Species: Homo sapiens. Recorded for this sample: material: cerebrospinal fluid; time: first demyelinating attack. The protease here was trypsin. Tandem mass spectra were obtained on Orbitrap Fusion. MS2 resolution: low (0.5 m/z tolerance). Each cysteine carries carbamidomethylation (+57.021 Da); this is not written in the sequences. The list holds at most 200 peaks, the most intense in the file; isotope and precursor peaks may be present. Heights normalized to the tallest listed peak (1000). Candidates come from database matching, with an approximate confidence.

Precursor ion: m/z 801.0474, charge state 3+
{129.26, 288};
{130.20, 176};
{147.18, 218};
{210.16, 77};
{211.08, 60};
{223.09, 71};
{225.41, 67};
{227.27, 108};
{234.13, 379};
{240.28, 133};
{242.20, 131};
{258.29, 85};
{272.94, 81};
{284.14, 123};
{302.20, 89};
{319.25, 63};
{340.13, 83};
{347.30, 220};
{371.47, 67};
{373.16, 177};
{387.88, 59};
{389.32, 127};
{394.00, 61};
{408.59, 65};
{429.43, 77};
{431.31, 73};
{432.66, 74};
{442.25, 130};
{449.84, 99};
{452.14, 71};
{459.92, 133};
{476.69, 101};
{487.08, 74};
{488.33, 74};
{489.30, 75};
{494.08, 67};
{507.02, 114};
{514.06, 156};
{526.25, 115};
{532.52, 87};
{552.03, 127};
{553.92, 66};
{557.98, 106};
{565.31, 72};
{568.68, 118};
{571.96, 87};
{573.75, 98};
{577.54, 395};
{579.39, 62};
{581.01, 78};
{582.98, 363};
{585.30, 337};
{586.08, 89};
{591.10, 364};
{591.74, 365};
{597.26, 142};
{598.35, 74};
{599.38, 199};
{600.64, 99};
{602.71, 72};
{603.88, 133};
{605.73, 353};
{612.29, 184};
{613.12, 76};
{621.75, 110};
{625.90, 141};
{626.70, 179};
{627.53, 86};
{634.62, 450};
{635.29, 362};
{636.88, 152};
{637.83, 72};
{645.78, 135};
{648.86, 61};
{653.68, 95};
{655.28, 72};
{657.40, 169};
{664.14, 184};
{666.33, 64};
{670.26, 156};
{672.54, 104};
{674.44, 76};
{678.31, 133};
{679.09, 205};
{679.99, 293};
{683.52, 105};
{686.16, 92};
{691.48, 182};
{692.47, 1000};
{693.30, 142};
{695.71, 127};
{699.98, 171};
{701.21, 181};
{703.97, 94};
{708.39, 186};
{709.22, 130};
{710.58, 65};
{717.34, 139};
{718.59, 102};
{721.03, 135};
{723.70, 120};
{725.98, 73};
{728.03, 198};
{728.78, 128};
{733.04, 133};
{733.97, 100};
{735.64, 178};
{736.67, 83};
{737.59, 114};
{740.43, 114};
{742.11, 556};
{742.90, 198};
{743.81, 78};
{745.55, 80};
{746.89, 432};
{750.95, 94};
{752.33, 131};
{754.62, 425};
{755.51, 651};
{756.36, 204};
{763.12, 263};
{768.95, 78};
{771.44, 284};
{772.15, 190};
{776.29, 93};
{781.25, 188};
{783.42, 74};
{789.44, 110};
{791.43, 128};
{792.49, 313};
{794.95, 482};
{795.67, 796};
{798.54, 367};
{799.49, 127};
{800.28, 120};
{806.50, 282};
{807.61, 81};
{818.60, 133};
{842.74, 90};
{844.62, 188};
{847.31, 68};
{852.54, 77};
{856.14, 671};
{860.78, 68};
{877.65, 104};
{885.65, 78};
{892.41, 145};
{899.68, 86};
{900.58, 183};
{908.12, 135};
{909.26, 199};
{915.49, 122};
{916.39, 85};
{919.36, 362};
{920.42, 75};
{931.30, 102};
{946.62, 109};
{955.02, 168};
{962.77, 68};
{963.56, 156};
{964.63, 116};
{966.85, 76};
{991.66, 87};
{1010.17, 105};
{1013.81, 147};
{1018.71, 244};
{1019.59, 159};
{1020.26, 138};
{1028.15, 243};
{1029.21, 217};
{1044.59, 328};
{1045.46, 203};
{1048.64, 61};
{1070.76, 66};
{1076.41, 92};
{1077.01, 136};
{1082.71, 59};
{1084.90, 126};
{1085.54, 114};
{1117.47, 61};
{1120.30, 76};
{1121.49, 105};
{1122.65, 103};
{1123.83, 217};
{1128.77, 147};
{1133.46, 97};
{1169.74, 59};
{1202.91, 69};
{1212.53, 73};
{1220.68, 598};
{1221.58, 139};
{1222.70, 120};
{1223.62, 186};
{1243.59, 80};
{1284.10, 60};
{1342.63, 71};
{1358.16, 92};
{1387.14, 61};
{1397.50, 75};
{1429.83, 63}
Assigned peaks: y1 = 147.18; y2 = 234.13; y3 = 347.30; b5 = 585.30; b10(2+) = 591.74; b11(2+) = 634.62; y6 = 691.48; b12(2+) = 692.47; b13(2+) = 742.11; b7-18 = 783.42; parent-18(3+) = 794.95; b14(2+) = 798.54; y7 = 806.50; y7+i = 807.61; y15(2+) = 844.62; b15(2+) = 856.14; b16(2+) = 899.68; b8 = 915.49; b8+i = 916.39; y8 = 919.36; y8+i = 920.42; b17(2+) = 963.56; b18(2+) = 1028.15; b9 = 1044.59; b9+i = 1045.46; y10 = 1133.46; y11 = 1220.68; y11+i = 1221.58
Peptide: RKANDESNEHSDVIDSQELSK [secure]
PTMs: none
Formula: C96H157N31O41
Calculated monoisotopic mass: 2400.1153 Da
Mass error: +2.1 ppm
Matched intensity: 26%
Bond coverage: 15 of 20
Neutral mass: 2400.120 Da